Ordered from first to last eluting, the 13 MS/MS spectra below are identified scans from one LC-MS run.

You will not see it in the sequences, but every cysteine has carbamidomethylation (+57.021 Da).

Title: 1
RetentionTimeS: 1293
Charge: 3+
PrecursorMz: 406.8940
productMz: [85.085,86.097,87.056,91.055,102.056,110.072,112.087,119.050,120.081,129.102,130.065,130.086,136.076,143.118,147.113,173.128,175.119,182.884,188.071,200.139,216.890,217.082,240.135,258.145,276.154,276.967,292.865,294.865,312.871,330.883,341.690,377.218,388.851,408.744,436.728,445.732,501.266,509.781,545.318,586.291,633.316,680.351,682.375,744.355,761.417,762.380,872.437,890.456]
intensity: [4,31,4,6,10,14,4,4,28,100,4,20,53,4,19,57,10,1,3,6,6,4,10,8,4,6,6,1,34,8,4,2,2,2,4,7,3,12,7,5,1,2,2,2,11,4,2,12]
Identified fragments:
mz,ion
129.102,y1-H2O
173.128,a2
86.097,Imm-L/I
130.086,y1-NH3
147.113,y1
890.456,y7
509.781,y8 2+
761.417,y6
102.056,Imm-E
258.145,y2-H2O
445.732,y7 2+
276.154,y2
130.065,y2-NH3 2+
112.087,Imm-R-NH3
436.728,y7-H2O 2+
501.266,y8-NH3 2+
872.437,y7-H2O
Suggested sequence: SLKESERLEK
Probability: 99%
Modified residues: none; Formula: C51H91N15O19; Calculated mass: 1217.6616 Da; Explained intensity: 56%

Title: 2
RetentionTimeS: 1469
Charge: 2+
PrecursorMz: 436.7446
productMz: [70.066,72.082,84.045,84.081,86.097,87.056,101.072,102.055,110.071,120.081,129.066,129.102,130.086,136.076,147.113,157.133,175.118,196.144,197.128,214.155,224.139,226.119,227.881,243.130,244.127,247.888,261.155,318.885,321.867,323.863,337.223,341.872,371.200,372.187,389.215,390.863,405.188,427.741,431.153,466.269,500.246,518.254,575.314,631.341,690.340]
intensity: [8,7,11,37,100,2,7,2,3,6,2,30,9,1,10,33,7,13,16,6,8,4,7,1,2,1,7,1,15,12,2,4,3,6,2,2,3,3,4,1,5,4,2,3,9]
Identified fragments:
mz,ion
86.097,Imm-L/I
84.081,Imm-K-NH3
129.102,y1-H2O
84.045,Imm-E-H2O
147.113,y1
130.086,y1-NH3
224.139,b2-H2O
101.072,a1
261.155,y2
372.187,y3-NH3
214.155,a2
500.246,y4-H2O
518.254,y4
631.341,y5
371.200,y3-H2O
427.741,p-H2O 2+
102.055,Imm-E
389.215,y3
87.056,Imm-N
337.223,b3-H2O
244.127,y2-NH3
466.269,b4-H2O
Suggested sequence: QLLEQNK
Probability: 99%
Modified residues: none; Formula: C37H65N11O13; Calculated mass: 871.4763 Da; Explained intensity: 62%

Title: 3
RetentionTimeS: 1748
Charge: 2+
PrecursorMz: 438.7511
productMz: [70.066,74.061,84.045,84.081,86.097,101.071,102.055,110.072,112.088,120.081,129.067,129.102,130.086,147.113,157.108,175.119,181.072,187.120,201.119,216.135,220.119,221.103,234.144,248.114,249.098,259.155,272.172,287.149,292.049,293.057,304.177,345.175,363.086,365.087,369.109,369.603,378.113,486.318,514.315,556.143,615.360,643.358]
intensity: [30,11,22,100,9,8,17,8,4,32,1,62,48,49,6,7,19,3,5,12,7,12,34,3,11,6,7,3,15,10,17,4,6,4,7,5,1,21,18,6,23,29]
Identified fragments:
mz,ion
84.081,Imm-K-NH3
129.102,y1-H2O
147.113,y1
130.086,y1-NH3
234.144,y2
120.081,Imm-F
70.066,Imm-P
643.358,b5
615.360,a5
84.045,Imm-E-H2O
486.318,a4
514.315,b4
102.055,Imm-E
304.177,b2
216.135,y2-H2O
86.097,Imm-L/I
345.175,y3-H2O
112.088,Imm-R-NH3
287.149,b2-NH3
Suggested sequence: RFPIESK
Probability: 95%
Modified residues: none; Formula: C40H65N11O11; Calculated mass: 875.4865 Da; Explained intensity: 76%

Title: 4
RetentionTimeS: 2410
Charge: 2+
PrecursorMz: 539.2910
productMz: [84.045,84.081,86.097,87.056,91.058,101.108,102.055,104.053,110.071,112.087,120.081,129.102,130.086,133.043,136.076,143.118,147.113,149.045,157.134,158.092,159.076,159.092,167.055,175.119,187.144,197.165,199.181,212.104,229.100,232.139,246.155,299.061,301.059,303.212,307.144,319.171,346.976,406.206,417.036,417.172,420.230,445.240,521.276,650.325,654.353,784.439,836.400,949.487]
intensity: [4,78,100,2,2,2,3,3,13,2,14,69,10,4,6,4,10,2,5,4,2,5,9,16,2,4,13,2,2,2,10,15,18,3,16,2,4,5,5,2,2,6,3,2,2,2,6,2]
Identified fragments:
mz,ion
86.097,Imm-L/I
84.081,Imm-K-NH3
129.102,y1-H2O
307.144,y2
130.086,y1-NH3
147.113,y1
836.400,y6
159.092,Imm-W
84.045,Imm-E-H2O
133.043,Imm-C(cam)
521.276,y4
102.055,Imm-E
420.230,y3
650.325,y5
101.108,a1
949.487,y7
Suggested sequence: KLWETICK
Probability: 99%
Modified residues: only the fixed ones; Formula: C49H80N12O13S; Calculated mass: 1076.5689 Da; Explained intensity: 63%

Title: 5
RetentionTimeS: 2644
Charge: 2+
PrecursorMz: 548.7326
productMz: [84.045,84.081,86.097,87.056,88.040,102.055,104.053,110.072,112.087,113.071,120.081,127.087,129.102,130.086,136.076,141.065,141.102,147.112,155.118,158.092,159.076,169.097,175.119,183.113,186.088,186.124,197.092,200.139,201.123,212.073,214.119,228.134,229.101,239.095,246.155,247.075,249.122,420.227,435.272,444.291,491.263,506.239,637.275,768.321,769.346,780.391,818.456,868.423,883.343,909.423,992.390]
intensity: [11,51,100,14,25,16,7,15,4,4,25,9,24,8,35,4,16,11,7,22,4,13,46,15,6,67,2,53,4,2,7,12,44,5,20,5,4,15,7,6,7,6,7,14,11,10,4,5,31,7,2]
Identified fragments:
mz,ion
186.124,a2
175.119,y1
883.343,y7
88.040,Imm-D
158.092,y1-NH3
246.155,y2
102.055,Imm-E
768.321,y6
87.056,a1
84.045,Imm-E-H2O
214.119,b2
637.275,y5
104.053,Imm-M
506.239,y4
112.087,Imm-R-NH3
197.092,b2-NH3
Suggested sequence: NVDMMMEAR
Probability: 99%
Modified residues: none; Formula: C42H73N13O15S3; Calculated mass: 1095.4511 Da; Explained intensity: 35%

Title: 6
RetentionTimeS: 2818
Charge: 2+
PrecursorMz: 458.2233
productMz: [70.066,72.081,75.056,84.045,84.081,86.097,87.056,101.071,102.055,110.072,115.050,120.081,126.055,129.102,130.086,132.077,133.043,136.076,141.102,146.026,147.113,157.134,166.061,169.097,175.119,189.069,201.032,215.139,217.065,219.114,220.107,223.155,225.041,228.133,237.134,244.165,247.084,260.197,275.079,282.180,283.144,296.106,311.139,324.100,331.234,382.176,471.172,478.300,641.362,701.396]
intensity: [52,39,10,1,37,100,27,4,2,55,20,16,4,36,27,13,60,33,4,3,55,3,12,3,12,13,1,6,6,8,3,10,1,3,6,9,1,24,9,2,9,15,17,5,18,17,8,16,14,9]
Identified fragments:
mz,ion
86.097,Imm-L/I
133.043,Imm-C(cam)
147.113,y1
84.081,Imm-K-NH3
129.102,y1-H2O
136.076,Imm-Y
87.056,a2
130.086,y1-NH3
260.197,y2
115.050,b2
331.234,y3
311.139,int YF
382.176,int YFA
120.081,Imm-F
478.300,y4
296.106,int CY-CO
641.362,y5
275.079,b3
283.144,int YF-CO
219.114,int FA
471.172,int CYF
324.100,int CY
247.084,a3
Suggested sequence: GGCYFALK
Probability: 99%
Modified residues: only the fixed ones; Formula: C42H62N10O11S; Calculated mass: 914.4320 Da; Explained intensity: 67%

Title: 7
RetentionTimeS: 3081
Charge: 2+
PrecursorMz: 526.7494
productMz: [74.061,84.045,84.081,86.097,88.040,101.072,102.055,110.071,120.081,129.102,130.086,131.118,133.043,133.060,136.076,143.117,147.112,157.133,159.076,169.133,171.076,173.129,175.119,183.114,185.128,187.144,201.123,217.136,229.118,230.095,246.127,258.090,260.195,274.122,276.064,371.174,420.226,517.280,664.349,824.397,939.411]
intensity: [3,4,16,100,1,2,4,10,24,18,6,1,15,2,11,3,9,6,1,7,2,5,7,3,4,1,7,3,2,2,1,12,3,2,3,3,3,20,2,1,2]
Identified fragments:
mz,ion
86.097,Imm-L/I
120.081,Imm-F
517.280,y4
129.102,y1-H2O
84.081,Imm-K-NH3
133.043,Imm-C(cam)
258.090,int PC
147.112,y1
201.123,a2
130.086,y1-NH3
371.174,int PCI
420.226,y3
260.195,y2
276.064,int DC
229.118,b2
230.095,int PC-CO
664.349,y5
939.411,y7
274.122,int CI
246.127,int CI-CO
88.040,Imm-D
Suggested sequence: IDCFPCIK
Probability: 99%
Modified residues: only the fixed ones; Formula: C46H73N11O13S2; Calculated mass: 1051.4831 Da; Explained intensity: 76%

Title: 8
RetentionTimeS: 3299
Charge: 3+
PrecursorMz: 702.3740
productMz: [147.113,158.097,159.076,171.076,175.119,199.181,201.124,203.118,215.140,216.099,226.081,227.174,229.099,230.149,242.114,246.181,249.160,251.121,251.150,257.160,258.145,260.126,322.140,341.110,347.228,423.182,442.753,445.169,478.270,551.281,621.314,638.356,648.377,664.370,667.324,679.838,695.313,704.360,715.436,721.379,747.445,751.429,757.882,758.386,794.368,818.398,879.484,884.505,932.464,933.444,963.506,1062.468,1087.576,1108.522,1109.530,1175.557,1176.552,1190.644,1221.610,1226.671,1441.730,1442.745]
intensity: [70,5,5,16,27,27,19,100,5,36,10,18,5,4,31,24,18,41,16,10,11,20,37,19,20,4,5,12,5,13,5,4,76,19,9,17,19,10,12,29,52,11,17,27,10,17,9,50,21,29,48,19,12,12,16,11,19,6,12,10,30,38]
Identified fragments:
mz,ion
648.377,y6
147.113,y1
747.445,y7
884.505,y8
1442.745,y13 13C
322.140,int SAY
242.114,int TSA-H2O
1441.730,y13
721.379,y13 2+
758.386,b14 2+ 13C
246.181,y2
260.126,int TSA
347.228,y3
664.370,b6
757.882,b14 2+
679.838,b12 2+
1109.530,b10 13C
551.281,b5
1221.610,b11
1108.522,b10
445.169,int SQND
1226.671,y11
478.270,y4
442.753,y8 2+
230.149,b2
Suggested sequence: KTSAYISQNDLHVGIMTVK
Probability: 99%
Modified residues: none; Formula: C92H153N25O29S; Calculated mass: 2104.0987 Da; Explained intensity: 49%

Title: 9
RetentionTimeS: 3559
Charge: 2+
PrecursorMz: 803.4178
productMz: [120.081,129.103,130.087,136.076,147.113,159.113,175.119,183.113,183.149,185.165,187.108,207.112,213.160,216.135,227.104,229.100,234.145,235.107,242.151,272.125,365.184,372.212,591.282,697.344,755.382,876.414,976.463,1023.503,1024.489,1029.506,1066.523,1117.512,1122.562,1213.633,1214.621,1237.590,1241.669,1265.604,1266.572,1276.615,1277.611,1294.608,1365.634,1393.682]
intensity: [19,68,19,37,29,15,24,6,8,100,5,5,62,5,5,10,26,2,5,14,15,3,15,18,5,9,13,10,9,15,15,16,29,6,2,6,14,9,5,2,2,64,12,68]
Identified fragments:
mz,ion
185.165,a2
129.103,y1-H2O
1393.682,y12
1294.608,y11
213.160,b2
147.113,y1
1122.562,y9
234.145,y2
130.087,y1-NH3
120.081,Imm-F
697.344,y12 2+
591.282,y5
365.184,y3
272.125,int VGD
1023.503,y8
1237.590,y10
216.135,y2-H2O
227.104,int EP
Suggested sequence: LVVGDVFREPEMSK
Probability: 99%
Modified residues: none; Formula: C71H116N18O22S; Calculated mass: 1604.8232 Da; Explained intensity: 69%

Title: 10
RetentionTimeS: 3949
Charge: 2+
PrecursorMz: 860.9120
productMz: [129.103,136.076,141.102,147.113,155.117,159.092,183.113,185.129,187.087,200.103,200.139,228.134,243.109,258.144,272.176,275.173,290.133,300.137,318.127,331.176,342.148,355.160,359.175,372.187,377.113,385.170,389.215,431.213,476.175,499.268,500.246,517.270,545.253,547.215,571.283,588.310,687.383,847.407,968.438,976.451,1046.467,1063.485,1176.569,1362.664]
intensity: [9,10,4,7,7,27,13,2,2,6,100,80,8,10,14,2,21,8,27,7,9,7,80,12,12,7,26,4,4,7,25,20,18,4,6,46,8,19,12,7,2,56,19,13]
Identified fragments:
mz,ion
200.139,a2
359.175,b3
228.134,b2
1063.485,y9
588.310,y5
159.092,Imm-W
318.127,int MW
389.215,y3
500.246,y4-NH3
290.133,int MW-CO
517.270,y4
1176.569,y10
847.407,y7
545.253,b4
377.113,int SEC
372.187,y3-NH3
258.144,y2-NH3
342.148,b3-NH3
129.103,y1-H2O
687.383,y6
243.109,int QN
331.176,a3
976.451,y8
147.113,y1
571.283,y5-NH3
200.103,int AQ
431.213,int LMW
1046.467,y9-NH3
275.173,y2
Suggested sequence: NLMWISECVAQNQK
Probability: 99%
Modified residues: only the fixed ones; Formula: C73H117N21O23S2; Calculated mass: 1719.8073 Da; Explained intensity: 86%

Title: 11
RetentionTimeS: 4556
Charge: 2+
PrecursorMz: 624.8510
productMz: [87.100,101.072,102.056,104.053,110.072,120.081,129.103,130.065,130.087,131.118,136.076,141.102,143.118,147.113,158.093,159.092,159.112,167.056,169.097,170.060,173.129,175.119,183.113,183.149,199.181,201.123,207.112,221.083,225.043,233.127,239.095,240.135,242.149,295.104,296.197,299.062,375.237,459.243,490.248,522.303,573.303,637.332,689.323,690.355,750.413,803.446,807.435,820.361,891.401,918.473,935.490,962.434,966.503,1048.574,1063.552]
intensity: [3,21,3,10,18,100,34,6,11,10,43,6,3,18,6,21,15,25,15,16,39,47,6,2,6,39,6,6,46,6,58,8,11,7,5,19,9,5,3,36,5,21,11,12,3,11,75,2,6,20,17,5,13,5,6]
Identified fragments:
mz,ion
120.081,Imm-F
807.435,y7
175.119,y1
201.123,b2
173.129,a2
522.303,y4
637.332,y5
101.072,Imm-Q
918.473,y8-NH3
935.490,y8
242.149,int LQ
375.237,y3
183.113,b2-H2O
158.093,y1-NH3
459.243,y8-H2O 2+
296.197,b3-H2O
1048.574,y9
750.413,y6
Suggested sequence: LSLQGIDFSLR
Probability: 99%
Modified residues: none; Formula: C56H93N15O17; Calculated mass: 1247.6874 Da; Explained intensity: 48%

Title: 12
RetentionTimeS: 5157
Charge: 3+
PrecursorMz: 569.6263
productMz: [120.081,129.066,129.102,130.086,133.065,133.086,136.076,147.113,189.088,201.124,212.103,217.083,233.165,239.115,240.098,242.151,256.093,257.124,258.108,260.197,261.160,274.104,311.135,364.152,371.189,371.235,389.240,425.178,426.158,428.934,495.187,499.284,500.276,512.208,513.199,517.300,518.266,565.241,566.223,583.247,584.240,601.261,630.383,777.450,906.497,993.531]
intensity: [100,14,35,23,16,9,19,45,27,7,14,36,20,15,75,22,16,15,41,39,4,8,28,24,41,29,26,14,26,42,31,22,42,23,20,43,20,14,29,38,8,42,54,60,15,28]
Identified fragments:
mz,ion
120.081,Imm-F
240.098,b2-NH3
777.450,y6
630.383,y5
147.113,y1
517.300,y4
500.276,y4-NH3
601.261,b6
258.108,int QE
260.197,y2
583.247,b6-H2O
217.083,int SE
129.102,y1-H2O
371.235,y3-H2O
993.531,y8
311.135,b3-NH3
189.088,int SE-CO
389.240,y3
426.158,b4-NH3
364.152,int SEF
512.208,b5-H2O
130.086,y1-NH3
499.284,y4-H2O
242.151,int LQ
513.199,b5-NH3
233.165,int FL-CO
518.266,int EFLQ
256.093,int ADS-H2O
257.124,b2
906.497,y7
239.115,b2-H2O
425.178,b4-H2O
584.240,b6-NH3
274.104,int ADS
201.124,int LS
261.160,int FL
Suggested sequence: QQADSALSEFLQEIK
Probability: 99%
Modified residues: none; Formula: C74H119N19O27; Calculated mass: 1705.8523 Da; Explained intensity: 83%

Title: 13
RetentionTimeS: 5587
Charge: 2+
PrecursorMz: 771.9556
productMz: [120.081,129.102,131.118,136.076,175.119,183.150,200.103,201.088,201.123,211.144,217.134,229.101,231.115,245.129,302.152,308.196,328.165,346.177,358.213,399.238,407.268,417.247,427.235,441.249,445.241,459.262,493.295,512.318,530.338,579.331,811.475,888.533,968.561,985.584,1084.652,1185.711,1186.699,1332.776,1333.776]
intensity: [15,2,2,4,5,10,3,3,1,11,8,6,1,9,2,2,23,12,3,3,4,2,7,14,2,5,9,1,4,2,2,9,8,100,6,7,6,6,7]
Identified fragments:
mz,ion
985.584,y9
328.165,int PFT-H2O
120.081,Imm-F
441.249,b4-H2O
346.177,int PFT
211.144,b2
183.150,a2
888.533,y8
493.295,y9 2+
245.129,int PF
217.134,int PF-CO
968.561,y9-NH3
1185.711,y11
1333.776,y12 13C
1084.652,y10
1332.776,y12
175.119,y1
459.262,b4
407.268,int VPPL
358.213,b3
579.331,y5
308.196,int PPL
201.123,int TV
Suggested sequence: LPFTVPPLVFSAVR
Probability: 99%
Modified residues: none; Formula: C76H119N17O17; Calculated mass: 1541.8970 Da; Explained intensity: 85%

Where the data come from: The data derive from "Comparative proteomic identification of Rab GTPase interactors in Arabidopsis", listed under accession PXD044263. Sample origin: Arabidopsis thaliana. Recorded for this sample: strain: Col-0; material: roots; treatment: naphthyl acetic acid; dose: 5 µM; time: 3 days after treatment (17 days growth); medium: 0.3x Murashige and Skoog, 1% sucrose, liquid; extract: anti-GFP co-immunoprecipitation of crosslinked microsomes. Digestion was done with trypsin. Spectra were acquired on Q Exactive.